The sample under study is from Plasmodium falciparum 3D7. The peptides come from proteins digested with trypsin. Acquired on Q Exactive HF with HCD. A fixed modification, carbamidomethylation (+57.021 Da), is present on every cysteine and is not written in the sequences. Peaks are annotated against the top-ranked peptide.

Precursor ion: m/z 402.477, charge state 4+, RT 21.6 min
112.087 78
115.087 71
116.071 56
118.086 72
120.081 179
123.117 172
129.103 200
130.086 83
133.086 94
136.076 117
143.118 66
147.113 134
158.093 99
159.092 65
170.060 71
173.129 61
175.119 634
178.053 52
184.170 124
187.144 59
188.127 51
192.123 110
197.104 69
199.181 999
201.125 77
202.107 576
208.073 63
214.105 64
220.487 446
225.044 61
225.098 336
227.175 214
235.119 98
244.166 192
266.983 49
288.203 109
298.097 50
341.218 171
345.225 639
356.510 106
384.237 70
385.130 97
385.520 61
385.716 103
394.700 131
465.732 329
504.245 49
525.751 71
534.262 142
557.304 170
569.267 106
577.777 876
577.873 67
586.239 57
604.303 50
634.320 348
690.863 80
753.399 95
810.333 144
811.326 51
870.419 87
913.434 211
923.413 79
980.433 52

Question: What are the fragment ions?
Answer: 112.087 (immonium R-NH3) | 158.093 (y1-NH3) | 173.129 (int IS-CO) | 175.119 (y1) | 197.104 (int SH-CO) | 199.181 (a2) | 201.125 (int IS) | 225.098 (int SH) | 227.175 (b2) | 288.203 (y2) | 298.097 (int HC) | 345.225 (y3) | 356.510 (y9+++) | 385.130 (int SHC) | 385.520 (y10+++) | 385.716 (y7++) | 465.732 (y8++) | 525.751 (y9-NH3++) | 534.262 (y9++) | 557.304 (y5) | 569.267 (y10-NH3++) | 577.777 (y10++) | 634.320 (y11++) | 690.863 (y12++) | 753.399 (y7-NH3) | 913.434 (y8-NH3)

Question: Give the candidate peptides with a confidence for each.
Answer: IILISHCGRPDGLR
Chance of being right: 0.99
Alternatives: none in contention

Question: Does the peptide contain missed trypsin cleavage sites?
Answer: No.

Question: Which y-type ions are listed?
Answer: y1, y2, y3, y5, y7, y8, y9, y10, y11 and y12.

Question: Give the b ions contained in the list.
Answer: b2.